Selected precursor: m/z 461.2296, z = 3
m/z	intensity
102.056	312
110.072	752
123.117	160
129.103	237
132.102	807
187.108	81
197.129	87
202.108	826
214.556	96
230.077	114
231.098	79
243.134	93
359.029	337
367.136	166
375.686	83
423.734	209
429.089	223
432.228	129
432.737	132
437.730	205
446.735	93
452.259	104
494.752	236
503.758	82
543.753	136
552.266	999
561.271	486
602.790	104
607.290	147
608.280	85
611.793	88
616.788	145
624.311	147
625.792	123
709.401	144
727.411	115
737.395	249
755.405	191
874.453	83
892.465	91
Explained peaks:
552.266  b9-H2O^2
132.102  y1
110.072  Imm-H
561.271  b9^2
102.056  a1
737.395  b6-H2O
494.752  b8-H2O^2
437.730  b7-H2O^2
755.405  b6
367.136  HND internal
624.311  b5-H2O
616.788  b10-H2O^2
625.792  b10^2
727.411  a6
230.077  ND internal
243.134  y2-H2O
446.735  b7^2
892.465  b7
874.453  b7-H2O
503.758  b8^2
231.098  a2
Candidate: EEIRNIHNDEL (confident)
Mods: none; Formula: C57H92N18O22; Calculated mass: 1380.6634 Da; Error: +2.6 ppm; Matched intensity: 62%; Bonds covered: 5 of 10; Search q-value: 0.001; Organism: Homo sapiens; Order taken from the database: E1-I6

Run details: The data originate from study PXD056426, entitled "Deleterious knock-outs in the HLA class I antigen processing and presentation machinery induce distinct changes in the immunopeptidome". The origin of the sample is Homo sapiens. Sample conditions: strain: HAP1; material: cultured cells; extract: HLA class I immunopeptides (W6/32 immunoprecipitation). No protease was added before measurement. Which instrument and fragmentation? Q Exactive HF and HCD.